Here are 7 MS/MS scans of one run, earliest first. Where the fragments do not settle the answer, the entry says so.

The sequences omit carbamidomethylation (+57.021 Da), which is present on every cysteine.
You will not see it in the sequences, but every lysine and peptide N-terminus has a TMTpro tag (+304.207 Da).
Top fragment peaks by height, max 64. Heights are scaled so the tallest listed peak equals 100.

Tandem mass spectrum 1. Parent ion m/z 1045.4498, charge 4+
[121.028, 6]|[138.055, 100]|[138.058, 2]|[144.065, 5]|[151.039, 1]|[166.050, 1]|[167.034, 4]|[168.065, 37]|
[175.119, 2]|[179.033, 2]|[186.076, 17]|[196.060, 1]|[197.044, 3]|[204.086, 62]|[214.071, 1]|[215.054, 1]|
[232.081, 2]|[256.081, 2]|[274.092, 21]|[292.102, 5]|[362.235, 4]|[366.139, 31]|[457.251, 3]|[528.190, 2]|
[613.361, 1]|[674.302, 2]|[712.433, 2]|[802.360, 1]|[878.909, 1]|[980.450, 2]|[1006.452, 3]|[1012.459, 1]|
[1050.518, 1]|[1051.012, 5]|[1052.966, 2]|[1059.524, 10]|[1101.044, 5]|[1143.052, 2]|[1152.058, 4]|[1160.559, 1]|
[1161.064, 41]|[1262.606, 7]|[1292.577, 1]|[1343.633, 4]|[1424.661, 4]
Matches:
1) GPPGVNGTQGFQGCPGQR carrying about 2061 Da of N-glycan of unsettled composition 0.90
Measured neutral mass: 4177.770 Da
Annotated peaks: {"138.055": "HexNAc fragment oxonium", "144.065": "HexNAc fragment oxonium", "168.065": "HexNAc-2H2O oxonium", "175.119": "y(1)", "186.076": "HexNAc-H2O oxonium", "204.086": "HexNAc oxonium", "362.235": "b(1)", "366.139": "HexHexNAc oxonium", "457.251": "y(4)", "528.190": "Hex2HexNAc oxonium", "613.361": "b(4)", "674.302": "y(6)", "712.433": "b(5)", "802.360": "y(7)", "878.909": "y(17)^2", "1006.452": "y(9)", "1059.524": "Y0^2", "1161.064": "Y1^2", "1262.606": "Y2^2", "1292.577": "y(12)", "1343.633": "Y3^2", "1424.661": "Y4^2"}

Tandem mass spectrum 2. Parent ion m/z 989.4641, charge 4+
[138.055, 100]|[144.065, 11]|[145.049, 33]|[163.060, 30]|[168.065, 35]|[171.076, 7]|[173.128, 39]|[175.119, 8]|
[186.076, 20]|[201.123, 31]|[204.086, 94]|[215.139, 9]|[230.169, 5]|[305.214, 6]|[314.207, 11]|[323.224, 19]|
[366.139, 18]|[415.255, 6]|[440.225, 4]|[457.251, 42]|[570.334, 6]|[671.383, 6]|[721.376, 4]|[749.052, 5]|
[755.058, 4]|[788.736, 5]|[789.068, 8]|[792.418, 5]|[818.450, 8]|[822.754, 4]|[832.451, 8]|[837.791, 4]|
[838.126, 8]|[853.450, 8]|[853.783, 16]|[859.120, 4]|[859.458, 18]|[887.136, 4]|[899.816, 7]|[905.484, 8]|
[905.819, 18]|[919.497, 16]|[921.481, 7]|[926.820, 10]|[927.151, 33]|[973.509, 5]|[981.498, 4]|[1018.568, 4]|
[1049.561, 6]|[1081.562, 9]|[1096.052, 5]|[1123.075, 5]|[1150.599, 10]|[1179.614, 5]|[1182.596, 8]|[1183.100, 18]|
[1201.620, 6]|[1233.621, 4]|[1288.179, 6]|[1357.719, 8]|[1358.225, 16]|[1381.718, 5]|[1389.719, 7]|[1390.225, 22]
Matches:
1) TVLTPATNHM[Oxidation]GN[Glycan:HexNAc2Hex6]VTFTIPANR with an M+1 precursor 0.90
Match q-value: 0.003 | Protein: Complement C3 (C3, P01024) | Species: Homo sapiens | Measured neutral mass: 3953.827 Da (M+1 peak)
Annotated peaks: {"138.055": "HexNAc fragment oxonium", "144.065": "HexNAc fragment oxonium", "168.065": "HexNAc-2H2O oxonium", "173.128": "VT-CO internal", "175.119": "y(1)", "186.076": "HexNAc-H2O oxonium", "201.123": "VT internal", "204.086": "HexNAc oxonium", "215.139": "LT internal", "305.214": "whole tag", "314.207": "VLT internal", "366.139": "HexHexNAc oxonium", "440.225": "y(4)-NH3", "457.251": "y(4)", "570.334": "y(5)", "671.383": "y(6)", "818.450": "y(7)", "859.120": "Y0^3", "859.458": "Y0^3 isotope", "919.497": "y(8)", "926.820": "Y1^3", "927.151": "Y1^3 isotope", "1018.568": "y(9)", "1288.179": "Y0^2", "1389.719": "Y1^2", "1390.225": "Y1^2 isotope"}

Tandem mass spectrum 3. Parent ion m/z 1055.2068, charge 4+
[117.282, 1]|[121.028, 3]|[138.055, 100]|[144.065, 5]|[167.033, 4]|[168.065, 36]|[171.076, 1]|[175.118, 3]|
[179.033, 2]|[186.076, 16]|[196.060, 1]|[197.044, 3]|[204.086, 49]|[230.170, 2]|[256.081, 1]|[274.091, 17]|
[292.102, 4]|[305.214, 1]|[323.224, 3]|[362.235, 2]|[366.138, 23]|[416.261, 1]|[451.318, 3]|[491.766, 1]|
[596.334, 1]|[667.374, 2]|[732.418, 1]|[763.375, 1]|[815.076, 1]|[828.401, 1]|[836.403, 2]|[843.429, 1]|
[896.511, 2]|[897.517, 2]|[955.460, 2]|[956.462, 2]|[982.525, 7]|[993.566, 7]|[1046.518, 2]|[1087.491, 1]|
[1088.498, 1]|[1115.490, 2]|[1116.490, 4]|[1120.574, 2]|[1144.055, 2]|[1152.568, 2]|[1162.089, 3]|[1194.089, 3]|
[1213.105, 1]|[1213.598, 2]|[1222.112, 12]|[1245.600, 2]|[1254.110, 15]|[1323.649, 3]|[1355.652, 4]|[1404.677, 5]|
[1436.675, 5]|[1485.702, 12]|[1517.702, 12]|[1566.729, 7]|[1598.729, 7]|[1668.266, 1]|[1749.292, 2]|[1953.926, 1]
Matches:
1) RGTFTDCALAN[Glycan:HexNAc4Hex5NeuAc1]M[Oxidation]TEQIR 0.90
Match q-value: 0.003 | Protein: Collagen alpha-2(VI) chain (COL6A2, P12110) | Species: Homo sapiens | Measured neutral mass: 4216.798 Da
Annotated peaks: {"138.055": "HexNAc fragment oxonium", "144.065": "HexNAc fragment oxonium", "168.065": "HexNAc-2H2O oxonium", "175.118": "y(1)", "186.076": "HexNAc-H2O oxonium", "204.086": "HexNAc oxonium", "274.091": "NeuAc-H2O oxonium", "292.102": "NeuAc oxonium", "305.214": "whole tag", "366.138": "HexHexNAc oxonium", "416.261": "y(3)", "491.766": "b(6)^2", "836.403": "Y1^3", "843.429": "y(7)-CH4SO", "982.525": "b(6)", "1152.568": "Y0^2", "1213.598": "b(8)", "1254.110": "Y1^2", "1355.652": "Y2^2", "1436.675": "Y3^2", "1517.702": "Y4^2", "1598.729": "Y5^2"}

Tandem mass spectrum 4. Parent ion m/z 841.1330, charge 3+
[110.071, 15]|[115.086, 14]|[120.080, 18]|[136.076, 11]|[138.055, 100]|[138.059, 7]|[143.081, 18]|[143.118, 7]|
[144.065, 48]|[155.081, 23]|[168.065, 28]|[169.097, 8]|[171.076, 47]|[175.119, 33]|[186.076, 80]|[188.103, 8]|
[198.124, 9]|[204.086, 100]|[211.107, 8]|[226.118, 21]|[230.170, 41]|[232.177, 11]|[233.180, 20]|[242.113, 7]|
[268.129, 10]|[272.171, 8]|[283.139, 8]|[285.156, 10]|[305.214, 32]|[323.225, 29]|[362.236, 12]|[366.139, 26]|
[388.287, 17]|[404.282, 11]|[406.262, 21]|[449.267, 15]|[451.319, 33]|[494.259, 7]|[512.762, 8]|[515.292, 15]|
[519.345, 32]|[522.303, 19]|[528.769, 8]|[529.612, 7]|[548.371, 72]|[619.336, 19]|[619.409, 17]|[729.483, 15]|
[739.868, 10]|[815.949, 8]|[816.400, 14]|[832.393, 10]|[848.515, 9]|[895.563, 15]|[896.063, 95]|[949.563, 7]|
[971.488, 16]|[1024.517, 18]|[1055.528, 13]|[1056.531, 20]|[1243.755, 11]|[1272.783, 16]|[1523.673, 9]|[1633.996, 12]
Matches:
1) TLPILTTQAPK with O-linked sugar of composition HexNAc2Hex2 (+730.264 Da); the site is not settled 0.90
Measured neutral mass: 2520.377 Da
Annotated peaks: {"138.055": "HexNAc fragment oxonium", "144.065": "HexNAc fragment oxonium", "168.065": "HexNAc-2H2O oxonium", "169.097": "AP internal", "186.076": "HexNAc-H2O oxonium", "204.086": "HexNAc oxonium", "305.214": "whole tag", "366.139": "HexHexNAc oxonium", "406.262": "b(1)", "451.319": "y(1)", "519.345": "b(2)", "548.371": "y(2)", "619.409": "y(3)", "729.483": "b(4)", "848.515": "y(5)", "896.063": "Y0^2", "949.563": "y(6)", "1243.755": "b(9)", "1272.783": "y(9)"}

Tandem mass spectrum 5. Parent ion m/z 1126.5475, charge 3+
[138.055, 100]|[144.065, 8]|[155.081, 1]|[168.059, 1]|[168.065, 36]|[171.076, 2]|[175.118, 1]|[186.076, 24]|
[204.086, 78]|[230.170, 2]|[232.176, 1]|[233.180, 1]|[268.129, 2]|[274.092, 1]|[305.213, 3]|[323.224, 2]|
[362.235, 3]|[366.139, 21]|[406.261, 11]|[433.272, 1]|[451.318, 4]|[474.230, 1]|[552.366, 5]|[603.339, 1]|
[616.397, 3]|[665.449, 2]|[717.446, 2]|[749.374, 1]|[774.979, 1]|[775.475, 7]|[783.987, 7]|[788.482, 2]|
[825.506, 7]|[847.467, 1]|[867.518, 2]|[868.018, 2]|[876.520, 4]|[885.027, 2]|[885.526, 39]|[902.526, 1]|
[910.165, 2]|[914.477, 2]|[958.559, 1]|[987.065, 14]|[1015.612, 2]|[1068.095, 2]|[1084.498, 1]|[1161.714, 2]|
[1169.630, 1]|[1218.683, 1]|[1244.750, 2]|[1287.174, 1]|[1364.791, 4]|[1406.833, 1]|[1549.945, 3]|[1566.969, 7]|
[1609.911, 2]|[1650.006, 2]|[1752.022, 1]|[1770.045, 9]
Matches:
1) TPLTAN[Glycan:HexNAc5Hex4Fuc1]ITK with an M+1 precursor 0.90
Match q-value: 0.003 | Measured neutral mass: 3376.621 Da (M+1 peak)
Annotated peaks: {"138.055": "HexNAc fragment oxonium", "144.065": "HexNAc fragment oxonium", "168.065": "HexNAc-2H2O oxonium", "186.076": "HexNAc-H2O oxonium", "204.086": "HexNAc oxonium", "305.213": "whole tag", "366.139": "HexHexNAc oxonium", "406.261": "b(1)", "451.318": "y(1)", "552.366": "y(2)", "616.397": "b(3)", "665.449": "y(3)", "717.446": "b(4)", "783.987": "Y0^2", "788.482": "b(5)", "885.526": "Y1^2", "902.526": "b(6)", "958.559": "Y1+Fuc^2", "987.065": "Y2^2", "1015.612": "b(7)", "1068.095": "Y3^2", "1161.714": "y(8)", "1566.969": "Y0", "1770.045": "Y1"}

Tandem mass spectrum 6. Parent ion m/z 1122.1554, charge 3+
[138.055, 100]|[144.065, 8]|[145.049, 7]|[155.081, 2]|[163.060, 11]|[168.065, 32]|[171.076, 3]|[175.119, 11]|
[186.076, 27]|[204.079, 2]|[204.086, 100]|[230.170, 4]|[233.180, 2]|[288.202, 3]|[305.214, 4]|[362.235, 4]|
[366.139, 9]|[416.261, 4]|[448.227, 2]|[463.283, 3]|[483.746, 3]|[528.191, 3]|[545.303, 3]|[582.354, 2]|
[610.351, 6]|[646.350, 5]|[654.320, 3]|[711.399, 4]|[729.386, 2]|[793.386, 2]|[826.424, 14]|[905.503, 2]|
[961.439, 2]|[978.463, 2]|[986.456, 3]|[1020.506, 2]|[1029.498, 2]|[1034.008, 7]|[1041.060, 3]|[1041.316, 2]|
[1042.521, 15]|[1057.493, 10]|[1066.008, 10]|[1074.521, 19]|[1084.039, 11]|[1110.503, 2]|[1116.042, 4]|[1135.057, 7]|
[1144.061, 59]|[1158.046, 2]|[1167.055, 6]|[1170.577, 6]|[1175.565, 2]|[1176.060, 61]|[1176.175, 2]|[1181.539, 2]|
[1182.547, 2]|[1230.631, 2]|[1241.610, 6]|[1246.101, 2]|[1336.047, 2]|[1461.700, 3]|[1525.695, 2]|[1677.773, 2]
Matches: unknown
Measured neutral mass: 3363.444 Da

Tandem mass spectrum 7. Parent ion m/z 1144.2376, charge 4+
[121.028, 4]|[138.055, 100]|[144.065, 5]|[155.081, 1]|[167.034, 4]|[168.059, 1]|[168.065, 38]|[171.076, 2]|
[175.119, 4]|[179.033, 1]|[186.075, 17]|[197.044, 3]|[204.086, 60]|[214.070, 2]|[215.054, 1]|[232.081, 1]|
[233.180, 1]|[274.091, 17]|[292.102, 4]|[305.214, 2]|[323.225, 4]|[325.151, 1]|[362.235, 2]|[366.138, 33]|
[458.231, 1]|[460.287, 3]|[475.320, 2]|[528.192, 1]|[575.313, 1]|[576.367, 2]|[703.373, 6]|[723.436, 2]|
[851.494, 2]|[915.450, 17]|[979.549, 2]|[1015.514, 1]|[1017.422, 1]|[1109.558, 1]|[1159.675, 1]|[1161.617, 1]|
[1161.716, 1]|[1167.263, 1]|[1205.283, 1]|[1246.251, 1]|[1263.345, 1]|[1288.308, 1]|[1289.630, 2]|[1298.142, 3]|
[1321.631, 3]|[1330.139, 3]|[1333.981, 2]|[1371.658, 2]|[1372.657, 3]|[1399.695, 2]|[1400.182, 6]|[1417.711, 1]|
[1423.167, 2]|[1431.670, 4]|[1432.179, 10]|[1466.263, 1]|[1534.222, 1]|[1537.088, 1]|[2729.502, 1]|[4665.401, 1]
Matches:
1) GLTFQQN[Glycan:HexNAc4Hex5NeuAc1]ASSM[Oxidation]CVPDQDTAIR with an M+1 precursor 0.90
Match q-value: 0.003 | Measured neutral mass: 4572.921 Da (M+1 peak)
Annotated peaks: {"138.055": "HexNAc fragment oxonium", "144.065": "HexNAc fragment oxonium", "168.065": "HexNAc-2H2O oxonium", "175.119": "y(1)", "186.075": "HexNAc-H2O oxonium", "204.086": "HexNAc oxonium", "274.091": "NeuAc-H2O oxonium", "292.102": "NeuAc oxonium", "305.214": "whole tag", "362.235": "b(1)", "366.138": "HexHexNAc oxonium", "458.231": "y(8)^2", "460.287": "y(4)", "475.320": "b(2)", "528.192": "Hex2HexNAc oxonium", "575.313": "y(5)", "576.367": "b(3)", "703.373": "y(6)", "723.436": "b(4)", "851.494": "b(5)", "915.450": "y(8)", "979.549": "b(6)", "1330.139": "Y0^2", "1431.670": "Y1^2", "1432.179": "Y1^2 isotope"}

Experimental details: Species: Homo sapiens. The protein sample was treated with trypsin for digestion. The measurements used Orbitrap Exploris 480 as the mass spectrometer and HCD for fragmentation.